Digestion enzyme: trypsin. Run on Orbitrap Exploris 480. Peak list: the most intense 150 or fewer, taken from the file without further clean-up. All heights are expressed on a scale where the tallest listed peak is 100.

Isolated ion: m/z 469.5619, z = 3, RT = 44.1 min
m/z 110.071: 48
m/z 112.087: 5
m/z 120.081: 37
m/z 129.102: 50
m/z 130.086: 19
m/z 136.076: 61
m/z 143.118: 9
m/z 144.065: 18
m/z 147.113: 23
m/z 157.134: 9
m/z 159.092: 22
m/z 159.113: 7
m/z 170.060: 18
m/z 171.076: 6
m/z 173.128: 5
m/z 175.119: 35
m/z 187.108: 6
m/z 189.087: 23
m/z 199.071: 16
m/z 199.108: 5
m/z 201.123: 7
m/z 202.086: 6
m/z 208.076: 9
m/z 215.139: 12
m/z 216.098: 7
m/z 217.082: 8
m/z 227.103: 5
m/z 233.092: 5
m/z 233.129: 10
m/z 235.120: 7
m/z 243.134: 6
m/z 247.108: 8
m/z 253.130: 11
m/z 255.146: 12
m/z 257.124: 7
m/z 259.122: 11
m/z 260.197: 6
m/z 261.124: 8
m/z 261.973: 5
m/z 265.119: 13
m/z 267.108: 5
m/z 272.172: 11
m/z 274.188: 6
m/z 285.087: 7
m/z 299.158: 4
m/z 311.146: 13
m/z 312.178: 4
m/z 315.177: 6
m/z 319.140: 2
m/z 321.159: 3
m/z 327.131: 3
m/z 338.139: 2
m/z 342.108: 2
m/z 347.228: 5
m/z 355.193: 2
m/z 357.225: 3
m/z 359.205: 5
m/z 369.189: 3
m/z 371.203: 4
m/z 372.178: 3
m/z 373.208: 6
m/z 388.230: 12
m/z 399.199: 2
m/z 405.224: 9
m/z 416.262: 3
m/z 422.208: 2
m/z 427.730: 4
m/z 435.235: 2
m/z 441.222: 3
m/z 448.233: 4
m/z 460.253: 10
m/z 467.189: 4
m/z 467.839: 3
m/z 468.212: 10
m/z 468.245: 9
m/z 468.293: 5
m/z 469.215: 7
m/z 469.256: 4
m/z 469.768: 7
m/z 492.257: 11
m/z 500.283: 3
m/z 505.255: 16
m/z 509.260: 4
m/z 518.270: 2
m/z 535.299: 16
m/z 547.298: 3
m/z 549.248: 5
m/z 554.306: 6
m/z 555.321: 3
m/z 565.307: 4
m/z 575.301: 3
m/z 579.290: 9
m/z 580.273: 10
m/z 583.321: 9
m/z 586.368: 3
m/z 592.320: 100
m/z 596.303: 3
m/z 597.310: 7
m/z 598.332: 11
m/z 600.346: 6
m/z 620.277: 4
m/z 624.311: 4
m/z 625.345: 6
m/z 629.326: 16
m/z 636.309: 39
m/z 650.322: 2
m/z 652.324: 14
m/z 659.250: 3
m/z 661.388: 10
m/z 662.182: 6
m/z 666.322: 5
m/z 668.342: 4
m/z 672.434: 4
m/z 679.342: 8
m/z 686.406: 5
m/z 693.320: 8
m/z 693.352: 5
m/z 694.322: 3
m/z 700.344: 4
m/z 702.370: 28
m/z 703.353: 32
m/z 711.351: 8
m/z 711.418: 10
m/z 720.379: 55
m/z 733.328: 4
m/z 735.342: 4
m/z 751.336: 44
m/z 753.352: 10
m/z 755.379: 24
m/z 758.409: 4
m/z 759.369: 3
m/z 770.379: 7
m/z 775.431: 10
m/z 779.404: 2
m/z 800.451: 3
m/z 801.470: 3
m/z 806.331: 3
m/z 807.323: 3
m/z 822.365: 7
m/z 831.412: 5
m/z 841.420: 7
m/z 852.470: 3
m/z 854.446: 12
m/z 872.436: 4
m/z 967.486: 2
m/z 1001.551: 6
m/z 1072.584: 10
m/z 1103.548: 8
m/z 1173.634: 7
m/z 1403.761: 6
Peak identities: {"175.119": "y1+ +R", "272.172": "y2+ +P", "359.205": "y3+ +S", "460.253": "y4+ +T", "597.310": "y5+ +H", "299.158": "y5++", "668.342": "y6+ +A", "755.379": "y7+ +S", "854.446": "y8+ +V", "427.730": "y8++", "509.260": "y9++ +Y", "255.146": "y2-NH3+", "369.189": "y7-H2O++", "265.119": "a2+", "110.071": "immonium H", "112.087": "immonium R-NH3", "136.076": "immonium Y"}
Proposed sequence: EYPYVSAHTSPR 0.98
Modifications: none; Precursor error: +0.9 ppm; Intensity explained: 17%; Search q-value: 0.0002; Precursor neutral mass: 1405.664 Da; Residues the ladder does not order: E1-P3